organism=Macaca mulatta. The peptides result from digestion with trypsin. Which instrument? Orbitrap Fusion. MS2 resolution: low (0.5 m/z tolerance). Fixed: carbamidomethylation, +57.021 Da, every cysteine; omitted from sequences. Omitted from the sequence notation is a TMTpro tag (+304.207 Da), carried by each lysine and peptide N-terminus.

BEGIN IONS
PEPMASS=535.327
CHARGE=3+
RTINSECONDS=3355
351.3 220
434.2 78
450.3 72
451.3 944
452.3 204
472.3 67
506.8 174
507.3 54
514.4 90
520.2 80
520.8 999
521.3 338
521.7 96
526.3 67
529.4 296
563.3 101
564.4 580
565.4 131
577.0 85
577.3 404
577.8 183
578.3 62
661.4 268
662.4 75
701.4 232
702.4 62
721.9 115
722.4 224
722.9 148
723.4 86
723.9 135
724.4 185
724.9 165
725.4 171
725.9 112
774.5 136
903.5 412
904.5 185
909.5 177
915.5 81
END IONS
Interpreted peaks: 451.3 is y1 | 564.4 is y2 | 701.4 is y3 | 351.3 is y3(2+) | 472.3 is y5(2+) | 661.4 is b3 | 774.5 is b4 | 903.5 is b5 | 520.8 is b6(2+) | 577.3 is b7(2+) | 529.4 is parent-H2O(3+) | 565.4 is y2 isotope | 662.4 is b3 isotope | 702.4 is y3 isotope | 904.5 is b5 isotope
Candidate sequences:
#1 EVQIEHIK, probability 99%
Chemical formula: C60[13C]14H124N14[15N]4O20 | Calculated mass: 1602.9590 Da | Intensity explained: 60% | Cleavages seen: 5 of 7 | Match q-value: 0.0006 | From protein: Carboxymethylenebutenolidase homolog (CMBL, F7GKB9) | Location: 24-31 | Organism: Macaca mulatta | Measured neutral mass: 1602.959 Da